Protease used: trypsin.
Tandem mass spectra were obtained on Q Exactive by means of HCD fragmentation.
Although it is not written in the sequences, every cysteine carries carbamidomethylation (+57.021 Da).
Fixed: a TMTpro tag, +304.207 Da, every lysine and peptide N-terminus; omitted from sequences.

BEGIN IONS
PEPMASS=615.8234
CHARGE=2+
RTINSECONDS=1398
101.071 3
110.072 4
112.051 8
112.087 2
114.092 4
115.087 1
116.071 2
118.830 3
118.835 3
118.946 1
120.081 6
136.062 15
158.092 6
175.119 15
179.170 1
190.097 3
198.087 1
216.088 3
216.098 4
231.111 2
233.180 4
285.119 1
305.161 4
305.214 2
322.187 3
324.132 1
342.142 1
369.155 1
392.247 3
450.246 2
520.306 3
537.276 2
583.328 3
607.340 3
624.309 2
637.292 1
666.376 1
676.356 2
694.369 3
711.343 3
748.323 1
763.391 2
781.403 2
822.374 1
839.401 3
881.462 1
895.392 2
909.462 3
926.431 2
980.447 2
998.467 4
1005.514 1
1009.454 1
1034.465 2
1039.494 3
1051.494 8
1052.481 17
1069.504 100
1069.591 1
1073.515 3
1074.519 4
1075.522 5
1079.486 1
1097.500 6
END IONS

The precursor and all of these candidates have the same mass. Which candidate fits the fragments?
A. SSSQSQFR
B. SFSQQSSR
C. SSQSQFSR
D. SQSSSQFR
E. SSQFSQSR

(D)
Number of matched b and y ions: 9 for A, 3 for B, 7 for C, 13 for D and 5 for E.

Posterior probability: 0.99
Peak labels:
101.07: imm(Q)
112.09: imm(R-NH3)
120.08: imm(F)
158.09: y1-NH3
175.12: y1
305.16: y2-NH3
305.21: intact tag
322.19: y2
392.25: b1
450.25: y3
520.31: b2
537.28: y4
607.34: b3
624.31: y5
666.38: a4
676.36: b4-H2O
694.37: b4
711.34: y6
763.39: b5-H2O
781.40: b5
822.37: y7-NH3
839.40: y7
881.46: a6
909.46: b6
1039.49: b7-NH3